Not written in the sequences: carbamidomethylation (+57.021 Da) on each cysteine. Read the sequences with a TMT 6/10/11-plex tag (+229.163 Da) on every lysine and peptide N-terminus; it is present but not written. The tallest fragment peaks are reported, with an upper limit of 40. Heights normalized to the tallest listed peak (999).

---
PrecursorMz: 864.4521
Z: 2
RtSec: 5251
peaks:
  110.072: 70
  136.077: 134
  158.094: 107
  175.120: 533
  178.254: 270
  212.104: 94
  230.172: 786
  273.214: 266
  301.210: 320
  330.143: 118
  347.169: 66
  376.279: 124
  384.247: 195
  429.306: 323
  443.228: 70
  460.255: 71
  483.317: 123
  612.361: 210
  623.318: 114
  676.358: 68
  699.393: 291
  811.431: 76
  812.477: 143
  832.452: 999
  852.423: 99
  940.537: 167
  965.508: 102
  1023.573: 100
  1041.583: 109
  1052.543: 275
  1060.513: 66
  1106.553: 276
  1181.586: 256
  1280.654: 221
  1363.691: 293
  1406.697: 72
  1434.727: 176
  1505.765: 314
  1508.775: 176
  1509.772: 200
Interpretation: AM[+15.9949]VESIQTYLGDR, probability 0.99
PTMs: oxidation on M2; Calculated mass: 1726.8763 Da; Error: +7.7 ppm; Protein: Putative transcriptional regulator, GntR family (Dhaf_3288, B8G2F6); Species: Desulfitobacterium hafniense; Neutral mass: 1726.890 Da
Marked peaks:
832.45  precursor-64(2+)
230.17  whole tag
175.12  y1
301.21  b1
1363.69  y12-64
699.39  b5-64
1052.54  y9
273.21  a1
1181.59  y10
1280.65  y11
612.36  b4-64
384.25  b2-64
940.54  b7-64
812.48  b6-64
136.08  Imm-Y
483.32  b3-64
330.14  y3-17
623.32  y5
1041.58  b8-64
158.09  y1-17
965.51  y8
852.42  y7
460.26  y4
443.23  y4-17
676.36  b4
347.17  y3

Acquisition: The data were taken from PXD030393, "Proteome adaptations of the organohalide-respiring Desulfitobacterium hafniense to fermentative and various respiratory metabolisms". Taxonomy: Desulfitobacterium hafniense DCB-2. Peptides were generated by digestion with trypsin. MS instrument: Orbitrap Fusion Lumos | fragmentation: HCD.